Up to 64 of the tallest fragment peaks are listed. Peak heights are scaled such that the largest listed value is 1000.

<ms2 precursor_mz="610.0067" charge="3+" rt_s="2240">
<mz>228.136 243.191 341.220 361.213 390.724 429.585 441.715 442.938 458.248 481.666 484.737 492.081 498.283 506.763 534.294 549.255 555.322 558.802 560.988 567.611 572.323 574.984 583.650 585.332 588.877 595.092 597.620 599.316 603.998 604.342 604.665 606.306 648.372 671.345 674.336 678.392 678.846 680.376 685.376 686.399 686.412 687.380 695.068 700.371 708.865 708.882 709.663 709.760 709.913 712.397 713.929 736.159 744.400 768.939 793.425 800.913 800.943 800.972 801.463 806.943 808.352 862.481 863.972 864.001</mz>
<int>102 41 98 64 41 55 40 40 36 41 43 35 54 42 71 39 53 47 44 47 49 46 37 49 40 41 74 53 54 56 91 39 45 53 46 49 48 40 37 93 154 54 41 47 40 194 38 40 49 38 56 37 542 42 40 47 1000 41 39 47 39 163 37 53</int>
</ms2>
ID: NLLAGLRGEAM[Oxidation]PSELKL [90%]
PTMs: oxidation on M11
Theoretical neutral mass: 1826.9924 Da
Mass error: +3.2 ppm
Intensity explained: 49%
Backbone bonds with an ion: 6 of 16
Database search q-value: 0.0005
From protein: Glyoxylate reductase/hydroxypyruvate reductase (Grhpr, Q91Z53)
Organism: Mus musculus
Measured neutral mass: 1826.998 Da
Peaks accounted for: 686.412 (y6), 680.376 (y12(2+)), 708.882 (y13(2+)), 744.400 (y14(2+)), 800.943 (y15(2+)), 534.294 (y15(3+)), 228.136 (b2), 341.220 (b3), 498.283 (b10(2+)), 648.372 (y12-CH4SO(2+)), 700.371 (y13-NH3(2+)), 712.397 (y14-CH4SO(2+)), 603.998 (prec-H2O(3+))

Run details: The sample material stems from Mus musculus. Experimental condition: material: liver; extract: endogenous peptide extract. The peptides under study were measured in the absence of a protease digestion step. The experiment used timsTOF HT as its mass spectrometer.